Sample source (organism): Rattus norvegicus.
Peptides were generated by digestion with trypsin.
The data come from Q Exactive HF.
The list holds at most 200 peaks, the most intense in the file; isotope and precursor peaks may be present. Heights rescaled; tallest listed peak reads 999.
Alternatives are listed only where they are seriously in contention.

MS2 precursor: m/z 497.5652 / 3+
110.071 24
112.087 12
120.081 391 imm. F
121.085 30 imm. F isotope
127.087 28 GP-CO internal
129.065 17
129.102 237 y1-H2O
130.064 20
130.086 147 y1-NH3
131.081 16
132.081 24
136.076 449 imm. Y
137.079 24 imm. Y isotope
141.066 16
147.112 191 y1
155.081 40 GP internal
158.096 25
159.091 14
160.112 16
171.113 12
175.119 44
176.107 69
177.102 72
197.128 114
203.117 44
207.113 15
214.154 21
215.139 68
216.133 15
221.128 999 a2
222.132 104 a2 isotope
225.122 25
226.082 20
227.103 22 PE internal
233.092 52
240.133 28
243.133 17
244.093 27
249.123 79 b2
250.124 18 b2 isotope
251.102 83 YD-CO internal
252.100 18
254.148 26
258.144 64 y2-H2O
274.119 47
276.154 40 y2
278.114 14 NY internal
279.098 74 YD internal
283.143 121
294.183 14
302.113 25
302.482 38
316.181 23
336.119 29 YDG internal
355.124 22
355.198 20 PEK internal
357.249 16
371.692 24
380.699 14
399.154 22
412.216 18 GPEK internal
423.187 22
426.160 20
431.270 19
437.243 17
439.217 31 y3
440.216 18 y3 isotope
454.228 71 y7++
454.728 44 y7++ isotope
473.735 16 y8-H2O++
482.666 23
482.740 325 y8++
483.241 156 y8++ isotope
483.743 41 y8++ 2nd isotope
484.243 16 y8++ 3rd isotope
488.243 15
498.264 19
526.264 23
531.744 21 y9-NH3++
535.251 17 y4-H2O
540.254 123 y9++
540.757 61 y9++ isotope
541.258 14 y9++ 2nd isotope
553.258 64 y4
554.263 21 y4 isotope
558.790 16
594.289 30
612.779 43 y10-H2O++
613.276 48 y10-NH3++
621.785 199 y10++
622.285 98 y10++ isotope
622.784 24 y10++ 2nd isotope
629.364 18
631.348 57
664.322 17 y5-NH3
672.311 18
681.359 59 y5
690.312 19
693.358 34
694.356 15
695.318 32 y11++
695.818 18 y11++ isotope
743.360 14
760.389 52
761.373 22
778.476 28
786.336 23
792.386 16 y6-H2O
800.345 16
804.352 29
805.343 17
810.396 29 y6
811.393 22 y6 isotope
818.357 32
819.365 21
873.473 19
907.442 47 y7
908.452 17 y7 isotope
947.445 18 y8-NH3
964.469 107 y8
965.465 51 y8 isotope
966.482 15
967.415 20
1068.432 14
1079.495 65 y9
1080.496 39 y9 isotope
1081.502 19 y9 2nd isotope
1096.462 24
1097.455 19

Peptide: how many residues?
It contains 12 residues.

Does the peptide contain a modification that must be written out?
No modifications to list.

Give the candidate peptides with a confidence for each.
TFYDGPEKNYEK (0.99)